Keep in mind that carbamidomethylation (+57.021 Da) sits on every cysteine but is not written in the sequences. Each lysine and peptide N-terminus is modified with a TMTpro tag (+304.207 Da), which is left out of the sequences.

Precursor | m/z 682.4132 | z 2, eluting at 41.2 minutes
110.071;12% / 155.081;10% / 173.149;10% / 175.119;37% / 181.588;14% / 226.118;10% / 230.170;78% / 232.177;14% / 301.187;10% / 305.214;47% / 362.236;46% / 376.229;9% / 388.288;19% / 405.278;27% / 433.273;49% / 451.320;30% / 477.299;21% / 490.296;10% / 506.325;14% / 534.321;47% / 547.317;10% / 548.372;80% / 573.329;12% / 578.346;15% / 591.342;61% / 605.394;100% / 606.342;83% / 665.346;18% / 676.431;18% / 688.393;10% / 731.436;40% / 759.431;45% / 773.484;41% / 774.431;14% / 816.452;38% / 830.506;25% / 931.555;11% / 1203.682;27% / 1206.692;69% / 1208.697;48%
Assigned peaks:
451.320	y1
548.372	y2
605.394	y3
676.431	y4
773.484	y5
830.506	y6
931.555	y7
362.236	b1
433.273	b2
534.321	b3
591.342	b4
688.393	b5
759.431	b6
816.452	b7
573.329	b4-18
405.278	a2
506.325	a3
731.436	a6
155.081	internal-GP
226.118	internal-GPA
305.214	intact tag
Leading candidate: GATGPAGPK
Estimated confidence: very strong, 99%
Chemical formula: C48[13C]14H104N12[15N]4O17 | Calculated mass: 1362.8116 Da | Precursor error: +0.1 ppm | Intensity explained: 59% | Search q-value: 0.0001 | From protein: Collagen alpha-2(XI) chain (Col11a2, Q64739) | Neutral mass: 1362.812 Da | Residues the ladder does not order: none

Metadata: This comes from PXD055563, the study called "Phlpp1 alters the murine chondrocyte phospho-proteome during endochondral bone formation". This sample is of Mus musculus origin. Experimental condition: material: chondrocytes; extract: total protein (unenriched); fraction: 07. Protein digestion was performed with trypsin. MS used: Orbitrap Fusion Lumos.